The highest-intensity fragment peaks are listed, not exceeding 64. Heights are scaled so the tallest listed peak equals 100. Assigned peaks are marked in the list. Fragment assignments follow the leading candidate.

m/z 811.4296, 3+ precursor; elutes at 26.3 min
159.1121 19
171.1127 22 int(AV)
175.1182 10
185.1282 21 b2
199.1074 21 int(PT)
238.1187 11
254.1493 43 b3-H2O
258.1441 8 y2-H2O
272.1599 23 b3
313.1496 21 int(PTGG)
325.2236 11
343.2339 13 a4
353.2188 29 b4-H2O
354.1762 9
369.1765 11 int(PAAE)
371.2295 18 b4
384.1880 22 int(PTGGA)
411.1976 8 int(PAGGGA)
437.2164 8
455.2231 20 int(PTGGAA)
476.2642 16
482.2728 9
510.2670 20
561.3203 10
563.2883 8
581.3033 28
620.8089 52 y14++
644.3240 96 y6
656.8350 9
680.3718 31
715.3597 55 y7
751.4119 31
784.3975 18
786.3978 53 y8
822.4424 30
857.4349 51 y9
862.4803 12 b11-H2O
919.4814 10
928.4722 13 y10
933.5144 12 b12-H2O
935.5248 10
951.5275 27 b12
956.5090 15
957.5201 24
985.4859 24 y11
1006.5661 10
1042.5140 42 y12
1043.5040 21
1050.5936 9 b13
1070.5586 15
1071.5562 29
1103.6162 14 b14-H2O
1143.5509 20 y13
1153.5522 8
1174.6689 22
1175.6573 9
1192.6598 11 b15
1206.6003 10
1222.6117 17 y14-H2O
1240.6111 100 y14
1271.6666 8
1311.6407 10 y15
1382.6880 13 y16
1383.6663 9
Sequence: LASVPAGGGAVAVAAPTGGAAAAPAAEEK, 80%; else LASVPAGGGAVAVAAPTGGAAAAAPAEEK, 15%
The fragments do not clearly separate these candidates.

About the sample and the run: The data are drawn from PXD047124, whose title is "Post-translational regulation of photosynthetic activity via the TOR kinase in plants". The biological material was derived from Nicotiana benthamiana. Sample details: material: leaf. Proteins were cut into peptides with trypsin. Tandem mass spectra were obtained on Q Exactive by means of HCD fragmentation.